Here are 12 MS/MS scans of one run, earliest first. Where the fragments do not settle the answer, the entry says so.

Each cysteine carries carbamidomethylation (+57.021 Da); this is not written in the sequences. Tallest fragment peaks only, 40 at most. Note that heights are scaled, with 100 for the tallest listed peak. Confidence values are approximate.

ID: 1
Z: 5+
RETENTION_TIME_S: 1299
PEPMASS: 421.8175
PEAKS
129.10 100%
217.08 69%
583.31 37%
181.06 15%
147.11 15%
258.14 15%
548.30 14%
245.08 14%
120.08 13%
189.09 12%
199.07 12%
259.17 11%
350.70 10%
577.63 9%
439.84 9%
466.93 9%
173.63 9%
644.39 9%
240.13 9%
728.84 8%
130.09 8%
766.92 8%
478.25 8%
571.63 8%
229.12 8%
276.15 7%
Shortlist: unassigned

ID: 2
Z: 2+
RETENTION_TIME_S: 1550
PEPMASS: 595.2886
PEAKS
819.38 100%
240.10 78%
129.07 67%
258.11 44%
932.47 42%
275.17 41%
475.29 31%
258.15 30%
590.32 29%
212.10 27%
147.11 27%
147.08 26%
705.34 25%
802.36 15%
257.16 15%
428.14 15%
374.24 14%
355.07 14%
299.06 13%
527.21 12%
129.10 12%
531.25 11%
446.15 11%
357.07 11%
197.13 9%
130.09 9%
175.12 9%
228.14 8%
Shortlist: no confident match

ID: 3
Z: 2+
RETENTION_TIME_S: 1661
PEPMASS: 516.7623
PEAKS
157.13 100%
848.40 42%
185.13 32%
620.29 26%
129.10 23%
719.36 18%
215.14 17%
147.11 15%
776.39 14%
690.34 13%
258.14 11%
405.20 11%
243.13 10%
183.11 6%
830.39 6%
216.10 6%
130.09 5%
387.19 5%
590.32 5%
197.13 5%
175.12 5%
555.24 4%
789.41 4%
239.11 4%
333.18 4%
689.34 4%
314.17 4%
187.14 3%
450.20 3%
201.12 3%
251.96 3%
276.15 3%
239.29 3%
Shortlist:
1. LAEAEVSDAK: 0.60
Peaks accounted for: 147.11: y1 +K, 333.18: y3 +DA, 719.36: y7, 848.40: y8 +E, 185.13: b2 +LA, 314.17: b3 +E, 129.10: y1-H2O, 130.09: y1-NH3, 201.12: y2-NH3, 830.39: y8-H2O, 157.13: a2, 387.19: int(AEVS)

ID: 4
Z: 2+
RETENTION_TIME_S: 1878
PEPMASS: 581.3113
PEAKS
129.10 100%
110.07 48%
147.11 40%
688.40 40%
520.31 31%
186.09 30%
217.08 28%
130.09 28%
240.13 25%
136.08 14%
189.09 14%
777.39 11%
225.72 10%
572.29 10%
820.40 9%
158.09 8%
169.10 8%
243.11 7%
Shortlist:
1. SEEKPAPYLK: 0.90
Matched intensity: 68%
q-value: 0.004
Peaks accounted for: 147.11: y1 +K, 520.31: y4 +PYL, 688.40: y6 +PA, 217.08: b2 +SE, 129.10: y1-H2O, 130.09: y1-NH3, 189.09: a2, 572.29: parent-H2O^2, 169.10: int(PA), 136.08: Y immonium

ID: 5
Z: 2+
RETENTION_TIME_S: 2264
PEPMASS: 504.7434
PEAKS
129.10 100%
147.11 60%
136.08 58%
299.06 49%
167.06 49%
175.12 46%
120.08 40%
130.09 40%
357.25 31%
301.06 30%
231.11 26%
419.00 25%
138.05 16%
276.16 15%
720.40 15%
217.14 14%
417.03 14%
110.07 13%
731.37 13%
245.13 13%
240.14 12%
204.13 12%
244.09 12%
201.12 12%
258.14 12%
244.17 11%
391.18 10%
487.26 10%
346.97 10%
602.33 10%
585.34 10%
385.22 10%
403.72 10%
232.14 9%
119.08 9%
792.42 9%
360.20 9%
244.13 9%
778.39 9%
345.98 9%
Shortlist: none found

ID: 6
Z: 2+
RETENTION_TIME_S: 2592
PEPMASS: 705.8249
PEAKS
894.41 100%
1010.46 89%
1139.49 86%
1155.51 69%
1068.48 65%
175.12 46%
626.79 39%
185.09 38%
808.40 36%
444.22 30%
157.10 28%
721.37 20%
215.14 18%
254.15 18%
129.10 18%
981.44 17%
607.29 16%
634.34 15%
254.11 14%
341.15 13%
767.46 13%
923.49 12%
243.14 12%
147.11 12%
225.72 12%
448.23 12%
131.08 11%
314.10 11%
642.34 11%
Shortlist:
1. ASIEDSSSSVICR: 0.90
Matched intensity: 41%
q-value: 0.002
Peaks accounted for: 175.12: y1 +R, 448.23: y3 +IC, 634.34: y5 +SV, 721.37: y6 +S, 808.40: y7 +S, 1010.46: y9 +DS, 1139.49: y10 +E, 254.15: b3-H2O, 131.08: a2, 215.14: int(IE-CO), 243.14: int(IE)

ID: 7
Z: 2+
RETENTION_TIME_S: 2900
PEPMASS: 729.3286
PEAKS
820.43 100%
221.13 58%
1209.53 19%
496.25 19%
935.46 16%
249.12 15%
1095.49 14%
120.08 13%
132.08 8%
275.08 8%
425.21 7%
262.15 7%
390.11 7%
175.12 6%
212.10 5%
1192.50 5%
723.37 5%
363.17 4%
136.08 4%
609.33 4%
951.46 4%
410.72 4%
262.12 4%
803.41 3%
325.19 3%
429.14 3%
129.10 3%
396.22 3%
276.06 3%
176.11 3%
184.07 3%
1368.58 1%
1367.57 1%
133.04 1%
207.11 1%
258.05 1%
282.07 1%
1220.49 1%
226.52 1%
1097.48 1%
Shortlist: no peptide assigned

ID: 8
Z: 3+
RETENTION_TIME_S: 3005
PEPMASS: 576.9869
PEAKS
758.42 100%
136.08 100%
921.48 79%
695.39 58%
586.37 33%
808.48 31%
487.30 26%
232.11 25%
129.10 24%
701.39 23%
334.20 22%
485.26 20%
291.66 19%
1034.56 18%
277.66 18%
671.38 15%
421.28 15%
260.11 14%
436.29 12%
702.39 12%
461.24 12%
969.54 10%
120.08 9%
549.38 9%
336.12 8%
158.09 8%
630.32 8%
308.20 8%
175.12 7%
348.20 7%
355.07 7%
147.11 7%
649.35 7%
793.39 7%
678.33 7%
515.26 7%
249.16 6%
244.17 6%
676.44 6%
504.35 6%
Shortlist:
1. CVKPPIIYGDVSRPK: 0.90
Matched intensity: 81%
Peaks accounted for: 147.11: y1 +K, 244.17: y2 +P, 487.30: y4 +SR, 586.37: y5 +V, 701.39: y6 +D, 758.42: y7 +G, 921.48: y8 +Y, 461.24: y8^2, 1034.56: y9 +I, 671.38: y12^2 +PPI, 260.11: b2 +CV, 485.26: b4 +KP, 291.66: b5^2 +P, 695.39: b6 +I, 348.20: b6^2, 808.48: b7 +I, 129.10: y1-H2O, 232.11: a2, 308.20: int(PPI), 336.12: int(YGD), 421.28: int(PPII), 436.29: int(KPPI), 136.08: Y immonium

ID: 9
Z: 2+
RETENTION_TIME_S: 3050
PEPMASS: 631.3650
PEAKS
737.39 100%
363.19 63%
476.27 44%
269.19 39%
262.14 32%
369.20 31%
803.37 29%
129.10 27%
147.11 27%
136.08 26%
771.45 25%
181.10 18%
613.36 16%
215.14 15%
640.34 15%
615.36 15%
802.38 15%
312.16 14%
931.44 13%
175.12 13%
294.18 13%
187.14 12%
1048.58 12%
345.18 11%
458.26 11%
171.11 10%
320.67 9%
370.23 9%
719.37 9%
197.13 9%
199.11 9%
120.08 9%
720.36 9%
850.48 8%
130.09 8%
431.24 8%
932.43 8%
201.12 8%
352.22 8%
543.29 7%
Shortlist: unidentified

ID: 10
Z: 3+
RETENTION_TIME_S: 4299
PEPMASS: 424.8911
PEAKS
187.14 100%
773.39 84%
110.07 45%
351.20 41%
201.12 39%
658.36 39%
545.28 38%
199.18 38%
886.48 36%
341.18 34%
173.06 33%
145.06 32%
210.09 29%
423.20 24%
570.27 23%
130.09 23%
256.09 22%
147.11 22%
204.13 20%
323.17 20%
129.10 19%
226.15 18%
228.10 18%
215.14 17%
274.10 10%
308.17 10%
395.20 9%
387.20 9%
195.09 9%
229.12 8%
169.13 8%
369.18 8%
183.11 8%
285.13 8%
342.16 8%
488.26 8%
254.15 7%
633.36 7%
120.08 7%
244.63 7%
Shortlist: no reliable match

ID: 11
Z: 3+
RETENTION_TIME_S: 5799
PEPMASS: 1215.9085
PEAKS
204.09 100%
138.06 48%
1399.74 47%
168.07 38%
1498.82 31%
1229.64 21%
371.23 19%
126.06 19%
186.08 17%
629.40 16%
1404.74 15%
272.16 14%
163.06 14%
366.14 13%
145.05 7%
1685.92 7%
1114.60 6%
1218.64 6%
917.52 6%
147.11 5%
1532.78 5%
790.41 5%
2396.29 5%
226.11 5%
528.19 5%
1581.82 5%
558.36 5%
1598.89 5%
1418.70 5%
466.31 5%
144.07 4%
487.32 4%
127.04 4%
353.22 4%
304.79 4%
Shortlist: unassigned

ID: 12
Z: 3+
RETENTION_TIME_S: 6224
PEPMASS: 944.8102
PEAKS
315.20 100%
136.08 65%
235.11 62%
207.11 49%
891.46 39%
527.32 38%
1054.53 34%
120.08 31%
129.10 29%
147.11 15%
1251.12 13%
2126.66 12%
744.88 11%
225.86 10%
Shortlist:
1. YAVGDDASALDKFQALLYSSAMTVPAK: 0.60
Peaks accounted for: 147.11: y1 +K, 315.20: y3 +PA, 891.46: y9, 1054.53: y10 +Y, 235.11: b2 +YA, 129.10: y1-H2O, 207.11: a2, 120.08: F immonium, 136.08: Y immonium

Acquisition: Organism of origin: Solanum lycopersicum. Digestion enzyme: trypsin. Analysis was carried out on Q Exactive.